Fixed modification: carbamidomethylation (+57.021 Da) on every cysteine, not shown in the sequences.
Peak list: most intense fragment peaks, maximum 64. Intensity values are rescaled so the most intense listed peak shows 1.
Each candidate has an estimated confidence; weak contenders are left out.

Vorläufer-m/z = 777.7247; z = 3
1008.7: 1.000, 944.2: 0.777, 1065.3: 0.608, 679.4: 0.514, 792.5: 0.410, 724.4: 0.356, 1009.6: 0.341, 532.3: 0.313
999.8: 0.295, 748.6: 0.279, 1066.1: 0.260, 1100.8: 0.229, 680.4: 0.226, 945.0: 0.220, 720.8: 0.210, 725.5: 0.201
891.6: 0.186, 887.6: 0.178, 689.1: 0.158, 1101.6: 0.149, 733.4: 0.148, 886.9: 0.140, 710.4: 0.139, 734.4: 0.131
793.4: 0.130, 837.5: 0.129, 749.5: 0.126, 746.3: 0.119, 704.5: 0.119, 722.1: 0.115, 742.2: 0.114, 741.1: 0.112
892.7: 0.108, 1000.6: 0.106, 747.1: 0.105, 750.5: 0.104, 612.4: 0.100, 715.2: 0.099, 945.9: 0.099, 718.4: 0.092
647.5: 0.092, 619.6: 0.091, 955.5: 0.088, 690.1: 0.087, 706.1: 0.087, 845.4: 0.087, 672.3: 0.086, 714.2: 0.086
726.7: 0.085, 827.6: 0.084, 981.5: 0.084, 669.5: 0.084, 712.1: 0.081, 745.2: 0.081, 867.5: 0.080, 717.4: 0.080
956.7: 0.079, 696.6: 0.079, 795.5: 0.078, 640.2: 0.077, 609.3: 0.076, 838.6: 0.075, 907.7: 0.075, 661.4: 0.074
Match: MAIENCVHPTTGEVIFPLFR - 99%
Molecular formula: C105H163N27O29S2
Precursor mass error: -1.2 ppm
Explained intensity: 45%
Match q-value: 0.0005
From protein: Tricarboxylate carrier (TCDM_06214, V5BCG0)
Position in protein: 70-89
Species: Trypanosoma cruzi
Precursor neutral mass: 2330.152 Da
Residues whose order the peaks leave open: N5-H8, P9-E13, P17-R20
Assignments:
532.3 y4
661.4 y5-18
679.4 y5
680.4 y5 13C
689.1 y12^2
720.8 b13^2
792.5 y6
793.4 y6 13C
891.6 y7
892.7 y7 13C
944.2 y16^2
955.5 b8
1008.7 y17^2
1065.3 y18^2
1100.8 y19^2

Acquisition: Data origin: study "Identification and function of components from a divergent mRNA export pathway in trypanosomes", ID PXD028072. The sample comes from Trypanosoma cruzi Dm28c. Recorded for this sample: strain: Dm28c; genotype: wild type. Digested with trypsin. Which instrument? LTQ Orbitrap XL ETD. Fragment m/z values are accurate only to about 0.5.